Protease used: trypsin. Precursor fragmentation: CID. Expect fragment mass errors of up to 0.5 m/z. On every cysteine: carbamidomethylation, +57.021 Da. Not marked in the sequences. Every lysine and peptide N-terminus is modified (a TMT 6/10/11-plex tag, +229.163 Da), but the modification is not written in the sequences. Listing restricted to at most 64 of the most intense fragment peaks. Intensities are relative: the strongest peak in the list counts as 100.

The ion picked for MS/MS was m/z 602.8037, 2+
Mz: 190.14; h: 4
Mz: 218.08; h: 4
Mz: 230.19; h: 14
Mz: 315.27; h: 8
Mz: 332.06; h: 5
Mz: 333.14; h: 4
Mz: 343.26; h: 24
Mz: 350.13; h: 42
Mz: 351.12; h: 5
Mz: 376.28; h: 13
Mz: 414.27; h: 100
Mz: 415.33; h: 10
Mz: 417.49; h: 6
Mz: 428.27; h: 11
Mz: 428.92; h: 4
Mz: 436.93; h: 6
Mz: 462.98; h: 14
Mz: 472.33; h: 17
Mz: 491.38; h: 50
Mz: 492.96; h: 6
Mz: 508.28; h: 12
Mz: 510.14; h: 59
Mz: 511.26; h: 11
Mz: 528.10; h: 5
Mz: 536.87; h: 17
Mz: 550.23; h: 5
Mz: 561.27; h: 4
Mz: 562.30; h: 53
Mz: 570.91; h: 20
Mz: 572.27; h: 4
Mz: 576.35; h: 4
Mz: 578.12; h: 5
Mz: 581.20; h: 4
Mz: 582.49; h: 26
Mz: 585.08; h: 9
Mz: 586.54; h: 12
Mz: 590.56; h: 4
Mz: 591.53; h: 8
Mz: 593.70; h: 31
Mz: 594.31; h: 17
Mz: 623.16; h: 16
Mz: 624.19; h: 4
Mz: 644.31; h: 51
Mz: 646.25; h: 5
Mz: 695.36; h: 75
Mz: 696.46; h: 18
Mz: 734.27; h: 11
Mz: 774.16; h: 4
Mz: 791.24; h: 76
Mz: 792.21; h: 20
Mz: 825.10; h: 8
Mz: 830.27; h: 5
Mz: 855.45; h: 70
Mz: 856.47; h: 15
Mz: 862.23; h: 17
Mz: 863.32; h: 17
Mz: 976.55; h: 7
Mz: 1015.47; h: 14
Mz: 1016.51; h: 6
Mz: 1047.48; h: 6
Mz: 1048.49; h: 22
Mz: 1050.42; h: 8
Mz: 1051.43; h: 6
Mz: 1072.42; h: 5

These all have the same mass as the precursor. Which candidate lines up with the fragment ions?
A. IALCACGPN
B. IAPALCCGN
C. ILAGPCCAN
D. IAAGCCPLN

Choose B, IAPALCCGN.

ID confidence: 98%
Marked peaks: 190.14 (y2), 315.27 (a1), 332.06 (y3-H2O), 343.26 (b1), 350.13 (y3), 351.12 (y3 iso1), 414.27 (b2), 415.33 (b2 iso1), 510.14 (y4), 511.26 (b3), 593.70 (prec-H2O++), 623.16 (y5), 624.19 (y5 iso1), 695.36 (b5), 696.46 (b5 iso1), 774.16 (y7-NH3), 791.24 (y7), 792.21 (y7 iso1), 855.45 (b6), 856.47 (b6 iso1), 862.23 (y8), 1015.47 (b7), 1016.51 (b7 iso1), 1072.42 (b8)